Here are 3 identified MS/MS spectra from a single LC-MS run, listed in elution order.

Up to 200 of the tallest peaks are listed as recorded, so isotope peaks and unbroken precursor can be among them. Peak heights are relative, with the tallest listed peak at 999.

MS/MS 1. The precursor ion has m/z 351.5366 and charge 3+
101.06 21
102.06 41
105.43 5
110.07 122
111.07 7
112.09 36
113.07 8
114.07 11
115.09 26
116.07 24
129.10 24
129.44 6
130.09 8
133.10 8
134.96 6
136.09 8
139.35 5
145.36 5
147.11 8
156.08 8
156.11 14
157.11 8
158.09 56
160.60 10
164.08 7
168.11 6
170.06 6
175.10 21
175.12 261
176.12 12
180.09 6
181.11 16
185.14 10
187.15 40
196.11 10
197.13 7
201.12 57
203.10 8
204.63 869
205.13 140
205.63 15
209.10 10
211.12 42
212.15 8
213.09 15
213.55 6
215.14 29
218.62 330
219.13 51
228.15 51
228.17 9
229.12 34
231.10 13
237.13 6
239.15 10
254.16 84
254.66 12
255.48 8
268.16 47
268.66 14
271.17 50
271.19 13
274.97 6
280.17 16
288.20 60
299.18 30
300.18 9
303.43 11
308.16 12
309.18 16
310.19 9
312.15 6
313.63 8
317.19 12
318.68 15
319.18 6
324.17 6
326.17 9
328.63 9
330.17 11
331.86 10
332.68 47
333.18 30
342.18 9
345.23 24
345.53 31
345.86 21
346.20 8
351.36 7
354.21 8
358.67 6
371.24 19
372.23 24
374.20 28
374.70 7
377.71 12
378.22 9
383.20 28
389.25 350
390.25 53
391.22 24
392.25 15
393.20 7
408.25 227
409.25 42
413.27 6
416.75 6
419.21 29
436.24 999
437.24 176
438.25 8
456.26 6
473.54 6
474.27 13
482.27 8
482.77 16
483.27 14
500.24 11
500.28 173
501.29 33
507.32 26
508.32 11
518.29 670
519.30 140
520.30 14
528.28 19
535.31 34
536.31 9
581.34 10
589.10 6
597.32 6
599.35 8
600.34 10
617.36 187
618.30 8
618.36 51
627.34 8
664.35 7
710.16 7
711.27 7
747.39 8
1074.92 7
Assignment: ARAHVETLR
Certainty: confident, 99%
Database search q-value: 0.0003
Assigned peaks: y1 (175.12) | y2 (288.20) | y3 (389.25) | y4 (518.29) | y5 (617.36) | y5 2+ (309.18) | y6 2+ (377.71) | b2 (228.15) | b3 (299.18) | b4 (436.24) | b4 2+ (218.62) | b5 (535.31) | b5 2+ (268.16) | b6 (664.35) | b6 2+ (332.68) | b7 2+ (383.20) | y1-H2O (157.11) | y1-NH3 (158.09) | y2-NH3 (271.17) | y3-H2O (371.24) | y3-NH3 (372.23) | y4-H2O (500.28) | y5-H2O (599.35) | y5-NH3 (600.34) | y5-H2O 2+ (300.18) | y8-NH3 2+ (482.77) | b2-NH3 (211.12) | b4-NH3 (419.21) | b6-NH3 2+ (324.17) | b7-H2O (747.39) | b7-H2O 2+ (374.20) | a3 (271.19) | a4 (408.25) | a5 (507.32) | parent-H2O 3+ (345.53) | internal AH-CO (181.11) | internal TL-CO (187.15) | internal TL-H2O (197.13) | internal VE-CO (201.12) | internal ET-CO (203.10) | internal AH (209.10) | internal ET-H2O (213.09) | internal TL (215.14) | internal VE (229.12) | internal ET (231.10) | internal HV (237.13) | internal VET-H2O (312.15) | internal VET (330.17) | Imm-E (102.06) | Imm-H (110.07) | Imm-R-NH3 (112.09) | Imm-H M+1 (111.07) | y1 M+1 (176.12) | b4 2+ M+1 (219.13) | b5 2+ M+1 (268.66) | b6 2+ M+1 (333.18) | parent-H2O 3+ M+1 (345.86) | parent-H2O 3+ M+2 (346.20) | b7-H2O 2+ M+1 (374.70) | y6 2+ M+1 (378.22) | y3 M+1 (390.25) | a4 M+1 (409.25) | b4 M+1 (437.24) | b4 M+2 (438.25) | y8-NH3 2+ M+1 (483.27) | y4-H2O M+1 (501.29) | a5 M+1 (508.32) | y4 M+1 (519.30) | y4 M+2 (520.30) | b5 M+1 (536.31) | y5 M+1 (618.36)

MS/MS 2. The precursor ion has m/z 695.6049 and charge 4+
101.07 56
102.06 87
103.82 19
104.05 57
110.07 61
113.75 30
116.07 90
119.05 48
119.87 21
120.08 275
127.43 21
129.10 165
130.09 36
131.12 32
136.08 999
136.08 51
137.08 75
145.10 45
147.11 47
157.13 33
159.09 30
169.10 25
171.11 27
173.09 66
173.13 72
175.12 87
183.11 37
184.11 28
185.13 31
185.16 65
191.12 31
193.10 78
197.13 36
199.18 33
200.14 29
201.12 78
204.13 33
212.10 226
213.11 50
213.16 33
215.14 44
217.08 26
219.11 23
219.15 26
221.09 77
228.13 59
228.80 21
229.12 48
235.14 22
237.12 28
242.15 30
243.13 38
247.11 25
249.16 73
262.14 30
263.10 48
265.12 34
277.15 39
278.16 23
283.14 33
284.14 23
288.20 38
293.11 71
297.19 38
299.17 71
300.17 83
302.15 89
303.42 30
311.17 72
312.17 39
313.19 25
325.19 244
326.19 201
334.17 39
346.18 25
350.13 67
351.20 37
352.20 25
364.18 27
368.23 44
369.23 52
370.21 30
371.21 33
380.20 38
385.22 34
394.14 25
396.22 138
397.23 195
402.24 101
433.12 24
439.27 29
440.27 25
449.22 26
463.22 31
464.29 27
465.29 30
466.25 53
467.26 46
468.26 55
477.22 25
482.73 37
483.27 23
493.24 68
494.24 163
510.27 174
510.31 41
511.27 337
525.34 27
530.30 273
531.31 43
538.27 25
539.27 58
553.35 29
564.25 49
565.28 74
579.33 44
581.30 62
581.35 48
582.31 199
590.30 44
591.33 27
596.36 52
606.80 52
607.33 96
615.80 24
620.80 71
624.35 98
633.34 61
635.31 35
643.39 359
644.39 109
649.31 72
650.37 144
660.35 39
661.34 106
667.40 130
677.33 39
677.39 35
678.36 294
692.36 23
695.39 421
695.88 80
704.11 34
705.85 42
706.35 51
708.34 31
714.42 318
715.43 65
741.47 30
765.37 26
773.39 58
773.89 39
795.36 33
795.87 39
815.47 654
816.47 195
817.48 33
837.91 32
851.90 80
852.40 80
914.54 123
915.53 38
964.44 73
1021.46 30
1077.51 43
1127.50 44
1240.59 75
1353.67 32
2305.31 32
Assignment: IPSKM(ox)DFELYLGYEYVTALQNLR
Certainty: confident, 98%
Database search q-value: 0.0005
Assigned peaks: y1 (175.12) | y2 (288.20) | y3 (402.24) | y4 (530.30) | y5 (643.39) | y6 (714.42) | y7 (815.47) | y8 (914.54) | b8 (964.44) | b8 2+ (482.73) | b9 2+ (539.27) | b10 (1240.59) | b10 2+ (620.80) | b11 (1353.67) | b12 2+ (705.85) | b14 2+ (851.90) | y3-NH3 (385.22) | internal PSK (313.19) | internal YLG (334.17) | internal YVT-H2O (346.18) | internal GYE (350.13) | internal YVT (364.18) | internal LGYE (463.22) | Imm-Q (101.07) | Imm-E (102.06) | Imm-M (104.05) | Imm-F (120.08) | Imm-Y (136.08) | Imm-Y M+1 (137.08) | y4 M+1 (531.31) | y5 M+1 (644.39) | b12 2+ M+1 (706.35) | y6 M+1 (715.43) | y7 M+1 (816.47) | y7 M+2 (817.48) | b14 2+ M+1 (852.40)

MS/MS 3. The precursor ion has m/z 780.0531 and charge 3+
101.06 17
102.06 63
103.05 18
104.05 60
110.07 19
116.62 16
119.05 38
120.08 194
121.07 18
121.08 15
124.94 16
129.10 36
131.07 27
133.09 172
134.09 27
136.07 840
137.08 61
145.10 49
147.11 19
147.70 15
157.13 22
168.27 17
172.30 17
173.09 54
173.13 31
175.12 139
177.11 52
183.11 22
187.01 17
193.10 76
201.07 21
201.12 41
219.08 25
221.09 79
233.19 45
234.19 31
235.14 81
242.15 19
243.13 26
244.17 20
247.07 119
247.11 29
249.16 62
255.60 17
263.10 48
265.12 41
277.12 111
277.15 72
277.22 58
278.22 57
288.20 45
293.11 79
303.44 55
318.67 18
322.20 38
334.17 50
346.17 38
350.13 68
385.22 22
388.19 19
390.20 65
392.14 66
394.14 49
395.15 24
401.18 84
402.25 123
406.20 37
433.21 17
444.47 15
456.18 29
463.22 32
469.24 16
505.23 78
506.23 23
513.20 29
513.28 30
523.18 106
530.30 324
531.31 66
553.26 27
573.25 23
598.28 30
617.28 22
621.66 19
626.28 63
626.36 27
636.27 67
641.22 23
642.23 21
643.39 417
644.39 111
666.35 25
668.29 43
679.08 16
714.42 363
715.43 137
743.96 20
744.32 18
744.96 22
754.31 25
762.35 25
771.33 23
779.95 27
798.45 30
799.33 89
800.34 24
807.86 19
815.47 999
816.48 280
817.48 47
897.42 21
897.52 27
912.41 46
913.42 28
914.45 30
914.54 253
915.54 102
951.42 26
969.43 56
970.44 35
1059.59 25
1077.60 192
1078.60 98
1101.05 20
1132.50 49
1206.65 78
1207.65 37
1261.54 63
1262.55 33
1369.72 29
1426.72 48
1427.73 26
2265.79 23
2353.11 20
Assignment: MDFELYLGYEYVTALQNLR
Certainty: confident, 99%
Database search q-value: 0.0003
Assigned peaks: y1 (175.12) | y2 (288.20) | y3 (402.25) | y4 (530.30) | y5 (643.39) | y5 2+ (322.20) | y6 (714.42) | y7 (815.47) | y8 (914.54) | y9 (1077.60) | y10 (1206.65) | y11 (1369.72) | y12 (1426.72) | b2 (247.07) | b3 (394.14) | b4 (523.18) | b5 (636.27) | b6 (799.33) | b7 (912.41) | b8 (969.43) | b9 (1132.50) | b10 (1261.54) | y3-NH3 (385.22) | y4-NH3 (513.28) | y5-NH3 (626.36) | y7-NH3 (798.45) | y8-NH3 (897.52) | y9-H2O (1059.59) | b8-H2O (951.42) | a2 (219.08) | a6 (771.33) | internal TA-CO (145.10) | internal TA (173.09) | internal VT-CO (173.13) | internal VT-H2O (183.11) | internal GY-CO (193.10) | internal VT (201.12) | internal GY (221.09) | internal LQ (242.15) | internal EL (243.13) | internal LY-CO (249.16) | internal DF (263.10) | internal YE-CO (265.12) | internal FE (277.12) | internal LY (277.15) | internal YE (293.11) | internal YLG (334.17) | internal GYE (350.13) | internal ELY-H2O (388.19) | internal FEL (390.20) | internal DFE (392.14) | internal ELY (406.20) | internal YEY (456.18) | internal LGYE (463.22) | internal DFEL (505.23) | internal GYEY (513.20) | internal FELY (553.26) | Imm-E (102.06) | Imm-M (104.05) | Imm-F (120.08) | Imm-Y (136.07) | Imm-F M+1 (121.08) | Imm-Y M+1 (137.08) | b3 M+1 (395.15) | internal DFEL M+1 (506.23) | y4 M+1 (531.31) | y5 M+1 (644.39) | y6 M+1 (715.43) | b6 M+1 (800.34) | y7 M+1 (816.48) | y7 M+2 (817.48) | b7 M+1 (913.42) | y8 M+1 (915.54) | b8 M+1 (970.44) | y9 M+1 (1078.60) | y10 M+1 (1207.65) | b10 M+1 (1262.55) | y12 M+1 (1427.73)

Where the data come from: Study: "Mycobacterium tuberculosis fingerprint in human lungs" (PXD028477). Species listed for the study: Homo sapiens and Mycobacterium tuberculosis H37Rv. EBC lyophilised; 35 µg protein in 5% SDS, TCEP/chloroacetamide, S-Trap trypsin digestion; nanoLC C18 50 cm, 60 min gradient, Q Exactive HF-X DDA top12 HCD; Mascot search against human and M. tuberculosis H37Rv. Sample conditions: material: exhaled breath condensate; extract: total protein, trypsin digest. Enzyme used for proteolysis: trypsin. Instrument for these spectra: Q Exactive HF-X.